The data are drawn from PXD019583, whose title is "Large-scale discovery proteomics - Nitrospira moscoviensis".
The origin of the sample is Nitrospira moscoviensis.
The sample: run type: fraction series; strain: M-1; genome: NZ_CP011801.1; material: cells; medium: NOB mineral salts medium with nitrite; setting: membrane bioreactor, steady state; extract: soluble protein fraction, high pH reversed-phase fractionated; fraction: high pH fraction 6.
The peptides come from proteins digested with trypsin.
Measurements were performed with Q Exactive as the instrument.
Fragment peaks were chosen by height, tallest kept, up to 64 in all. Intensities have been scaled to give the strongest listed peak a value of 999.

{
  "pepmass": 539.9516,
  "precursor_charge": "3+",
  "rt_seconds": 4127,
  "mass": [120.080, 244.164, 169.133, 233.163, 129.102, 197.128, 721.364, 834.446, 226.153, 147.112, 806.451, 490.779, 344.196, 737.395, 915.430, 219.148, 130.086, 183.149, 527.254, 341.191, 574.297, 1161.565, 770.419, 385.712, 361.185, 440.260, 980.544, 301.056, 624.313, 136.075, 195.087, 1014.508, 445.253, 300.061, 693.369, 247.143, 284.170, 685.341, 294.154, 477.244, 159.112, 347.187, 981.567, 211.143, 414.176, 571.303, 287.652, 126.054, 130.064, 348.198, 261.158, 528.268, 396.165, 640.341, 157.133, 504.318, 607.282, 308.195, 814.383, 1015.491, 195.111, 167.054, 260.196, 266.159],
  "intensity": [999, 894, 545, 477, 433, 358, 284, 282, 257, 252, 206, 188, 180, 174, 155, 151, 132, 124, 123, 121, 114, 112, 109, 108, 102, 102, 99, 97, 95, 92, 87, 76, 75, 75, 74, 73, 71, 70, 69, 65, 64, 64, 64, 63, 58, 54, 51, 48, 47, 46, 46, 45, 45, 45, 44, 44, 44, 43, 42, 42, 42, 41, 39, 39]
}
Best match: FIPVFVTENMVGHK
Reliability: high
Other candidates: none close
Monoisotopic mass: 1616.8385 Da; Taxon: Nitrospira moscoviensis; Precursor neutral mass: 1616.833 Da
Ions assigned:
120.08  Imm-F
129.10  y1-H2O
130.09  y1-NH3
147.11  y1
233.16  a2
261.16  b2
266.16  y2-H2O
284.17  y2
294.15  VGH internal
341.19  y3
344.20  PVF internal
440.26  y4
571.30  y5
685.34  y6
814.38  y7
915.43  y8
1161.57  y10